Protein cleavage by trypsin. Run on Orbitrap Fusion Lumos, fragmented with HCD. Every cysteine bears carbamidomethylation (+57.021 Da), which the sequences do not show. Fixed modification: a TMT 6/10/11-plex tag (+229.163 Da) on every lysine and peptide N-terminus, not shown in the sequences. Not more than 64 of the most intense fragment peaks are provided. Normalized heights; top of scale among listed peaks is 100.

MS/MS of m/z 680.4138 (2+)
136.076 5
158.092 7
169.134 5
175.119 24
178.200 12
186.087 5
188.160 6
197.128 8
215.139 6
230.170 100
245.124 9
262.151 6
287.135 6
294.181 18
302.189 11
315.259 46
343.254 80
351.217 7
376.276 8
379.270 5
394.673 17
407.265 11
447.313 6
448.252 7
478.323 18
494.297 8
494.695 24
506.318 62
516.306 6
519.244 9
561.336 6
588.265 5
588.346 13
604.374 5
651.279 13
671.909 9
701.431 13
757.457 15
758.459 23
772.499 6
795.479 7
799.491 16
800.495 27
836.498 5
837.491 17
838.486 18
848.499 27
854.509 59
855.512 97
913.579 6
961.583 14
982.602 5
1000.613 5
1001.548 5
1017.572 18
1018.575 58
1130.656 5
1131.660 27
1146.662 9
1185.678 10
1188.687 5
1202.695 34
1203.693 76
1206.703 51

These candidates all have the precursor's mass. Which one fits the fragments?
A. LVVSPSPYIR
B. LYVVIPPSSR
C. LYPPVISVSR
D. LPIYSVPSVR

C, namely LYPPVISVSR. The b and y ion matches total 3 for A, 6 for B, 10 for C and 3 for D.

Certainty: 99%
Fragment annotation:
- 136.076: immonium Y
- 158.092: y1-NH3
- 175.119: y1
- 230.170: cleaved tag
- 245.124: y2-NH3
- 262.151: y2
- 294.181: int. PPV
- 315.259: a1
- 343.254: b1
- 407.265: int. PPVI
- 448.252: y4
- 478.323: a2
- 494.297: int. PPVIS
- 506.318: b2
- 561.336: y5
- 757.457: y7
- 799.491: b5
- 836.498: y8-H2O
- 837.491: y8-NH3
- 854.509: y8
- 1017.572: y9